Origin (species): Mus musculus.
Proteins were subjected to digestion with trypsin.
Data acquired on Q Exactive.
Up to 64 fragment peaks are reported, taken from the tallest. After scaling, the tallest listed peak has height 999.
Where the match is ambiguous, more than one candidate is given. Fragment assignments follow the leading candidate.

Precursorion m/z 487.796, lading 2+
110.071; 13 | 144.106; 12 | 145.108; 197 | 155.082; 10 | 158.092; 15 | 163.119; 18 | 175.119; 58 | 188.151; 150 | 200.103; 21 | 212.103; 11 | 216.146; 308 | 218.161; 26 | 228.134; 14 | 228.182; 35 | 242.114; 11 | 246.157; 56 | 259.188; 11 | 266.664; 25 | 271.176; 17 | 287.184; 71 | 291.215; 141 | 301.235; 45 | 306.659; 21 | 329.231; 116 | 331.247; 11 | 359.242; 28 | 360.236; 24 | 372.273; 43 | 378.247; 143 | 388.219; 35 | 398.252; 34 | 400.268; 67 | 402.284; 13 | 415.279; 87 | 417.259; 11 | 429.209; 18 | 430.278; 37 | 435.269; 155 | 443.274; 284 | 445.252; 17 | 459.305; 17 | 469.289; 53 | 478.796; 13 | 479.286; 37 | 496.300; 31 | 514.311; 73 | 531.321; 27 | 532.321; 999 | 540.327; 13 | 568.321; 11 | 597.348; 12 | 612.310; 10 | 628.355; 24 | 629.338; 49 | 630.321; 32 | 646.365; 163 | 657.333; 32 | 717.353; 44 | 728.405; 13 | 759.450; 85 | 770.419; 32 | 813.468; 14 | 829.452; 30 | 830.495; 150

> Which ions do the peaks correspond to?
532.321: y4; 216.146: b1; 443.274: b3; 145.108: cleaved tag; 646.365: y5; 435.269: y3; 188.151: a1; 378.247: y2; 291.215: y1; 329.231: b2; 415.279: a3; 759.450: y6; 514.311: y4-H2O; 629.338: y5-NH3; 301.235: a2; 479.286: parent-NH3^2; 266.664: y4^2; 628.355: y5-H2O; 360.236: y2-H2O; 228.134: int LN; 478.796: parent-H2O^2; 540.327: b4; 597.348: b5; 212.103: int NP; 417.259: y3-H2O; 242.114: int PGS; 155.082: int PG

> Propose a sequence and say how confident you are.
- (+144.10)-ALNPGSK(+144.10) - 99%

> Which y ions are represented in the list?
y1, y2, y3, y4, y5 and y6.

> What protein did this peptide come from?
Testis-expressed protein 44 (Tex44, Q9DA60), residues 341 to 347.